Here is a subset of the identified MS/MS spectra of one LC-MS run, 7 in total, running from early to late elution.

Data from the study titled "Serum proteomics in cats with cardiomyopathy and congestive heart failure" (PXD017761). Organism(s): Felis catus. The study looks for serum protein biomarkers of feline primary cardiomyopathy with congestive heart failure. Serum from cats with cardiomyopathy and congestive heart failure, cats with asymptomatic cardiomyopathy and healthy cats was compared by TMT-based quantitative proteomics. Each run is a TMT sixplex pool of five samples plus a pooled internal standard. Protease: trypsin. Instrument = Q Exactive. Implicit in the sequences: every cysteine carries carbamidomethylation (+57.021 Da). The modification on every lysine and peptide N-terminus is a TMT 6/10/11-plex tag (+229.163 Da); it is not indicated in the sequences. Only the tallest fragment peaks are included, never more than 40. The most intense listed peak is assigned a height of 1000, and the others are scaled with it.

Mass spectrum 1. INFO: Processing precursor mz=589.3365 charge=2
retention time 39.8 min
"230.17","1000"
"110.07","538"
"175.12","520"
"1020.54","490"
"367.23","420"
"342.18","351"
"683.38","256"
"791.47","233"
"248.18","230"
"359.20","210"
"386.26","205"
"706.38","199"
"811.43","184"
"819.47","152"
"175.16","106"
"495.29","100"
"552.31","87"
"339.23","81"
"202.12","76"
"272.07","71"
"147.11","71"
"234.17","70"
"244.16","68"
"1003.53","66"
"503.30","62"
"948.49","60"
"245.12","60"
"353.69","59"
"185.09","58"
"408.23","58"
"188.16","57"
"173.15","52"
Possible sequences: {"HQGPGIPSR": "99%"}
Labelled peaks:
"230.17","1000" "tag ion"
"110.07","538" "immonium H"
"175.12","520" "y1"
"1020.54","490" "unknown"
"367.23","420" "b1"
"342.18","351" "y3-NH3"
"683.38","256" "y7"
"791.47","233" "a6"
"248.18","230" "unknown"
"359.20","210" "y3"
"386.26","205" "unknown"
"706.38","199" "b5"
"811.43","184" "y8"
"819.47","152" "b6"
"175.16","106" "unknown"
"495.29","100" "b2"
"552.31","87" "b3"
"339.23","81" "a1"
"202.12","76" "unknown"
"272.07","71" "unknown"
"147.11","71" "unknown"
"234.17","70" "unknown"
"244.16","68" "unknown"
"1003.53","66" "unknown"
"503.30","62" "unknown"
"948.49","60" "unknown"
"245.12","60" "y2-NH3"
"353.69","59" "b5++"
"185.09","58" "int. PS"
"408.23","58" "unknown"
"188.16","57" "unknown"
"173.15","52" "unknown"

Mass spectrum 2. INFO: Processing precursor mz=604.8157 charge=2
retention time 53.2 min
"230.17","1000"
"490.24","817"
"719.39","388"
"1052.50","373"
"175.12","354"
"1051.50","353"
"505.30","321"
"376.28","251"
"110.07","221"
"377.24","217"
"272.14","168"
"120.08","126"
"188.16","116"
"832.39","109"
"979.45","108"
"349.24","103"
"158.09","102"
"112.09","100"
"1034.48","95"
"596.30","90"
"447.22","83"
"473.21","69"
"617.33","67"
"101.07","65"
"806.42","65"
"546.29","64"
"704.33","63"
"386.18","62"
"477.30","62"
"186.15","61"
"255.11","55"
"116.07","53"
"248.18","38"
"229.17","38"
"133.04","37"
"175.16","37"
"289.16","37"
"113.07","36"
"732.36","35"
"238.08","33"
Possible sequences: {"FQVDSNNR": "99%"}
Labelled peaks:
"230.17","1000" "tag ion"
"490.24","817" "y4"
"719.39","388" "b4"
"1052.50","373" "unknown"
"175.12","354" "y1"
"1051.50","353" "unknown"
"505.30","321" "b2"
"376.28","251" "unknown"
"110.07","221" "unknown"
"377.24","217" "b1"
"272.14","168" "y2-NH3"
"120.08","126" "immonium F"
"188.16","116" "unknown"
"832.39","109" "y7"
"979.45","108" "unknown"
"349.24","103" "a1"
"158.09","102" "y1-NH3"
"112.09","100" "immonium R-NH3"
"1034.48","95" "unknown"
"596.30","90" "p-NH3++"
"447.22","83" "unknown"
"473.21","69" "y4-NH3"
"617.33","67" "unknown"
"101.07","65" "immonium Q"
"806.42","65" "b5"
"546.29","64" "unknown"
"704.33","63" "y6"
"386.18","62" "y3-NH3"
"477.30","62" "a2"
"186.15","61" "unknown"
"255.11","55" "unknown"
"116.07","53" "unknown"
"248.18","38" "unknown"
"229.17","38" "unknown"
"133.04","37" "unknown"
"175.16","37" "unknown"
"289.16","37" "y2"
"113.07","36" "unknown"
"732.36","35" "unknown"
"238.08","33" "unknown"

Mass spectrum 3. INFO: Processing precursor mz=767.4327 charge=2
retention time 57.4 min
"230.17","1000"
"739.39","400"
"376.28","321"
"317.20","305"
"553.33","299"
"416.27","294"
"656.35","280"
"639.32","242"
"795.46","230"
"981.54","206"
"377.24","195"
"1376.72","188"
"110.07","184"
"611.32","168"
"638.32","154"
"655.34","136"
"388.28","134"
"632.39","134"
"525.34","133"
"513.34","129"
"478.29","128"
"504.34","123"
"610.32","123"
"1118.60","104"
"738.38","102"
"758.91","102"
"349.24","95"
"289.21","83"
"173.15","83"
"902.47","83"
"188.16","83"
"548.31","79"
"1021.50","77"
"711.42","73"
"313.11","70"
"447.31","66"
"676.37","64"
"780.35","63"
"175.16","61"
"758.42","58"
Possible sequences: {"SVHWYQQK": "99%"}
Labelled peaks:
"230.17","1000" "tag ion"
"739.39","400" "unknown"
"376.28","321" "y1"
"317.20","305" "b1"
"553.33","299" "b3"
"416.27","294" "b2"
"656.35","280" "unknown"
"639.32","242" "unknown"
"795.46","230" "y4"
"981.54","206" "y5"
"377.24","195" "unknown"
"1376.72","188" "unknown"
"110.07","184" "immonium H"
"611.32","168" "unknown"
"638.32","154" "unknown"
"655.34","136" "unknown"
"388.28","134" "a2"
"632.39","134" "y3"
"525.34","133" "a3"
"513.34","129" "unknown"
"478.29","128" "unknown"
"504.34","123" "y2"
"610.32","123" "unknown"
"1118.60","104" "y6"
"738.38","102" "unknown"
"758.91","102" "unknown"
"349.24","95" "unknown"
"289.21","83" "a1"
"173.15","83" "unknown"
"902.47","83" "b5"
"188.16","83" "unknown"
"548.31","79" "unknown"
"1021.50","77" "unknown"
"711.42","73" "unknown"
"313.11","70" "unknown"
"447.31","66" "unknown"
"676.37","64" "unknown"
"780.35","63" "unknown"
"175.16","61" "unknown"
"758.42","58" "p-H2O++"

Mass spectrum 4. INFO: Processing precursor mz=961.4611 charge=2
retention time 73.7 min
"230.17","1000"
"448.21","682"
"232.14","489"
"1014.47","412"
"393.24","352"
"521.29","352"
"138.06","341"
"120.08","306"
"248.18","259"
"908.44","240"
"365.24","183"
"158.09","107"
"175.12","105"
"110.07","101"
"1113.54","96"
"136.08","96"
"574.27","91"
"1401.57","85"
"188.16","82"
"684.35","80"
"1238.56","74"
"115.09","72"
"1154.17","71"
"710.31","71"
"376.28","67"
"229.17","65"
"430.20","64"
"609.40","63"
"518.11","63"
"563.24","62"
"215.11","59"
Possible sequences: {"YQYNTDVVFDSEGR": "99%"}
Labelled peaks:
"230.17","1000" "tag ion"
"448.21","682" "y4"
"232.14","489" "y2"
"1014.47","412" "b6"
"393.24","352" "b1"
"521.29","352" "b2"
"138.06","341" "unknown"
"120.08","306" "immonium F"
"248.18","259" "unknown"
"908.44","240" "y8"
"365.24","183" "a1"
"158.09","107" "y1-NH3"
"175.12","105" "y1"
"110.07","101" "unknown"
"1113.54","96" "b7"
"136.08","96" "immonium Y"
"574.27","91" "unknown"
"1401.57","85" "unknown"
"188.16","82" "unknown"
"684.35","80" "b3"
"1238.56","74" "y11"
"115.09","72" "unknown"
"1154.17","71" "unknown"
"710.31","71" "y6"
"376.28","67" "unknown"
"229.17","65" "unknown"
"430.20","64" "y4-H2O"
"609.40","63" "unknown"
"518.11","63" "unknown"
"563.24","62" "y5"
"215.11","59" "y2-NH3"

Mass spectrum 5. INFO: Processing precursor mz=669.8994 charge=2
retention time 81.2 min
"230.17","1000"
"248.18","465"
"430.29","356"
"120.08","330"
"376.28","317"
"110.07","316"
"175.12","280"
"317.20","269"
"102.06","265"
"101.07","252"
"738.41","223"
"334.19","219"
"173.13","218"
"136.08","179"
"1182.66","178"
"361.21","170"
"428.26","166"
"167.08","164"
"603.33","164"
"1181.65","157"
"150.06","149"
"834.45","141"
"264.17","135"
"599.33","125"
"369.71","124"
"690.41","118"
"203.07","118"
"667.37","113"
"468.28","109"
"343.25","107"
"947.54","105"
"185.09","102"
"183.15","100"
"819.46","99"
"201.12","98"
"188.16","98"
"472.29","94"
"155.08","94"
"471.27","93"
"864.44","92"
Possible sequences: {"MLEFNVK": "90%"}
Labelled peaks:
"230.17","1000" "tag ion"
"248.18","465" "unknown"
"430.29","356" "unknown"
"120.08","330" "immonium F"
"376.28","317" "y1"
"110.07","316" "unknown"
"175.12","280" "unknown"
"317.20","269" "unknown"
"102.06","265" "immonium E"
"101.07","252" "unknown"
"738.41","223" "unknown"
"334.19","219" "unknown"
"173.13","218" "unknown"
"136.08","179" "unknown"
"1182.66","178" "unknown"
"361.21","170" "b1"
"428.26","166" "unknown"
"167.08","164" "unknown"
"603.33","164" "b3"
"1181.65","157" "unknown"
"150.06","149" "unknown"
"834.45","141" "unknown"
"264.17","135" "unknown"
"599.33","125" "unknown"
"369.71","124" "unknown"
"690.41","118" "unknown"
"203.07","118" "unknown"
"667.37","113" "unknown"
"468.28","109" "unknown"
"343.25","107" "unknown"
"947.54","105" "unknown"
"185.09","102" "unknown"
"183.15","100" "unknown"
"819.46","99" "unknown"
"201.12","98" "unknown"
"188.16","98" "unknown"
"472.29","94" "unknown"
"155.08","94" "unknown"
"471.27","93" "unknown"
"864.44","92" "b5"

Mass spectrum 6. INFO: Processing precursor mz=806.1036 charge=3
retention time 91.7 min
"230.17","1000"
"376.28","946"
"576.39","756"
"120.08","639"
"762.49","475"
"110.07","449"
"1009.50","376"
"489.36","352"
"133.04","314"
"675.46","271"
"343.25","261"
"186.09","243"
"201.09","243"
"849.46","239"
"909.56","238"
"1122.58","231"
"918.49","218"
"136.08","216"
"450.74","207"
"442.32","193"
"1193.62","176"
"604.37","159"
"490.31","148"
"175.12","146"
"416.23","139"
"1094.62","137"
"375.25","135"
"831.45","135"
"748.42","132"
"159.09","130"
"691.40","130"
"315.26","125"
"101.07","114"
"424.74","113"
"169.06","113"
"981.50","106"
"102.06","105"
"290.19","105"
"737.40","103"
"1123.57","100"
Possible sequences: {"FLNSGTCIAEGQFSVSLK": "98%"}
Labelled peaks:
"230.17","1000" "tag ion"
"376.28","946" "y1"
"576.39","756" "y3"
"120.08","639" "immonium F"
"762.49","475" "y5"
"110.07","449" "unknown"
"1009.50","376" "b7"
"489.36","352" "y2"
"133.04","314" "immonium C(cam)"
"675.46","271" "y4"
"343.25","261" "unknown"
"186.09","243" "int. GQ"
"201.09","243" "int. AE"
"849.46","239" "b6"
"909.56","238" "y6"
"1122.58","231" "b8"
"918.49","218" "unknown"
"136.08","216" "unknown"
"450.74","207" "unknown"
"442.32","193" "unknown"
"1193.62","176" "b9"
"604.37","159" "b3"
"490.31","148" "unknown"
"175.12","146" "unknown"
"416.23","139" "unknown"
"1094.62","137" "unknown"
"375.25","135" "unknown"
"831.45","135" "b6-H2O"
"748.42","132" "b5"
"159.09","130" "unknown"
"691.40","130" "b4"
"315.26","125" "unknown"
"101.07","114" "immonium Q"
"424.74","113" "unknown"
"169.06","113" "unknown"
"981.50","106" "a7"
"102.06","105" "immonium E"
"290.19","105" "unknown"
"737.40","103" "unknown"
"1123.57","100" "unknown"

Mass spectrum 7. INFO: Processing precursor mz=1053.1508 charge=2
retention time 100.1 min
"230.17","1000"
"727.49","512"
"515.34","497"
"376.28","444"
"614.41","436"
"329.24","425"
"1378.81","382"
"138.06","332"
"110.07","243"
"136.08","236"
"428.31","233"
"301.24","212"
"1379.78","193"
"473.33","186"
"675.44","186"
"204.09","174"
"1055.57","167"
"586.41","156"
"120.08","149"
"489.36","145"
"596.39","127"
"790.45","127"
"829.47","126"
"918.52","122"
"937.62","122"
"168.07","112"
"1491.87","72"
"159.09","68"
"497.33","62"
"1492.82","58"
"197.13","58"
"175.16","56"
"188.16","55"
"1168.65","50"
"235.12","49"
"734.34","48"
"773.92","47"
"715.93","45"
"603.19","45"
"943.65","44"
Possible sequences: {"VVSVLPILHQDWLK": "99%"}
Labelled peaks:
"230.17","1000" "tag ion"
"727.49","512" "b5"
"515.34","497" "b3"
"376.28","444" "y1"
"614.41","436" "b4"
"329.24","425" "b1"
"1378.81","382" "y9"
"138.06","332" "unknown"
"110.07","243" "immonium H"
"136.08","236" "unknown"
"428.31","233" "b2"
"301.24","212" "a1"
"1379.78","193" "unknown"
"473.33","186" "unknown"
"675.44","186" "y3"
"204.09","174" "unknown"
"1055.57","167" "y6"
"586.41","156" "a4"
"120.08","149" "unknown"
"489.36","145" "y2"
"596.39","127" "b4-H2O"
"790.45","127" "y4"
"829.47","126" "unknown"
"918.52","122" "y5"
"937.62","122" "b7"
"168.07","112" "unknown"
"1491.87","72" "y10"
"159.09","68" "immonium W"
"497.33","62" "b3-H2O"
"1492.82","58" "unknown"
"197.13","58" "unknown"
"175.16","56" "unknown"
"188.16","55" "unknown"
"1168.65","50" "y7"
"235.12","49" "unknown"
"734.34","48" "unknown"
"773.92","47" "unknown"
"715.93","45" "b11++"
"603.19","45" "unknown"
"943.65","44" "unknown"